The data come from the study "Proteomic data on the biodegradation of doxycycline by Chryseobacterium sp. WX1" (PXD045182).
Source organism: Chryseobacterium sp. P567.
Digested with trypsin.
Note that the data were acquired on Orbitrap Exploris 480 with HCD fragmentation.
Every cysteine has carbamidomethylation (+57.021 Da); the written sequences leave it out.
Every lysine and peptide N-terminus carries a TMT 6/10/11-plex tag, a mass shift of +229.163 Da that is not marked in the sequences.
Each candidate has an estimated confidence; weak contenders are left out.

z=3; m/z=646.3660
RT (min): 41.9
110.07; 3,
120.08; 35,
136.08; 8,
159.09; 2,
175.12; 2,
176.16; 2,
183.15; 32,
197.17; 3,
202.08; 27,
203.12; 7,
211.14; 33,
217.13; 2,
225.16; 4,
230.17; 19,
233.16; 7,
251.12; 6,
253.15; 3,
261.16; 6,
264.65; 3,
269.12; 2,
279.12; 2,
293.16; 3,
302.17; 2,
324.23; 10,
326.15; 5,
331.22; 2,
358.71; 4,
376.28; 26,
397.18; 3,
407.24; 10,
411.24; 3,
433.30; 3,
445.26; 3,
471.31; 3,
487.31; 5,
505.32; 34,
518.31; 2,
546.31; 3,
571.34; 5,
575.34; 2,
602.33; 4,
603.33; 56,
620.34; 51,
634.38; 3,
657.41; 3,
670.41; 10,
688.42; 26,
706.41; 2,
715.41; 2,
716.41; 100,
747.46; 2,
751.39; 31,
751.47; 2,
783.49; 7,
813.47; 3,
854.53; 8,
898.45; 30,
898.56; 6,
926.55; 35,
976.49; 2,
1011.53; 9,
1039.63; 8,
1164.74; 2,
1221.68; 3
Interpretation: TNTGIPIIFMDEK, secure
Elemental formula: C82[13C]8H147N17[15N]2O25S | Calculated monoisotopic mass: 1936.0745 Da | Mass error: +0.8 ppm | Intensity explained: 80% | Bond coverage: 12 of 12 | Precursor neutral mass: 1936.076 Da | Termini: one end was not made by the enzyme
Fragment matches: 120.08 (imm(F)), 183.15 (int(IP-CO)), 211.14 (int(IP)), 230.17 (whole tag), 233.16 (int(IF-CO)), 251.12 (int(FM-CO)), 261.16 (int(IF)), 279.12 (int(FM)), 324.23 (int(IPI)), 331.22 (b1), 376.28 (y1), 445.26 (b2), 487.31 (y2-H2O), 505.32 (y2), 518.31 (a3), 546.31 (b3), 575.34 (a4), 602.33 (y3-H2O), 603.33 (b4), 620.34 (y3), 688.42 (a5), 716.41 (b5), 751.39 (y4), 813.47 (b6), 898.45 (y5), 898.56 (a7), 926.55 (b7), 1011.53 (y6), 1039.63 (b8), 1221.68 (y8)